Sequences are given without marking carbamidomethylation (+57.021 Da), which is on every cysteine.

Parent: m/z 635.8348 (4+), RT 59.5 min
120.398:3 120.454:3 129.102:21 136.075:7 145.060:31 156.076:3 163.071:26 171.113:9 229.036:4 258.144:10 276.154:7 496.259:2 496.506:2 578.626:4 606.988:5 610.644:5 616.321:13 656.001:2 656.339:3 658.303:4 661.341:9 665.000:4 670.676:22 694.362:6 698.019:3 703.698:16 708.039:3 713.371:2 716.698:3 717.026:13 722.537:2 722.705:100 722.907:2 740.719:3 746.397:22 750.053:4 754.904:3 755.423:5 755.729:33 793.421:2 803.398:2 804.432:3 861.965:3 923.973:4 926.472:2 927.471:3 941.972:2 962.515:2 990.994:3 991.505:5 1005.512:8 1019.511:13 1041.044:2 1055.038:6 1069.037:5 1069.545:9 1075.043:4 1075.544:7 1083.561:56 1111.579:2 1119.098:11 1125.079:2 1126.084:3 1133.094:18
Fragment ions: {"b19+++": 722.705, "b19++": 1083.561, "b20+++": 755.729, "y2-H2O": 145.060, "y2": 163.071, "b17+++": 670.676, "b20++": 1133.094, "b18+++": 703.698, "b16+++": 616.321, "y3-H2O": 258.144, "int. VA": 171.113, "b17++": 1005.512, "b19-NH3++ 13C": 1075.544, "Imm-Y": 136.075, "y3": 276.154, "b18++": 1055.038, "b15+++": 578.626, "b19-NH3++": 1075.043, "b6": 658.303, "b16++": 923.973, "b21+++": 793.421, "b14++": 803.398}
Top candidate: KGEEVDVARAERQHQLYVGVLGS, probability 90%
Modified residues: none
Theoretical neutral mass: 2539.3143 Da
Bond coverage: 9 of 22
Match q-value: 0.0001
Protein: N(G),N(G)-dimethylarginine dimethylaminohydrolase 1 (DDAH1, O94760)
Position in protein: 34-56
Protein's organism: Homo sapiens
Order taken from the database: K1-D6, V7-H14, G22-S23

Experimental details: Sample organism: Homo sapiens. Recorded for this sample: material: frontal cortex; clinical group: Alzheimer's disease. The digesting enzyme was Lys-N. Which instrument and fragmentation? Orbitrap Eclipse and HCD.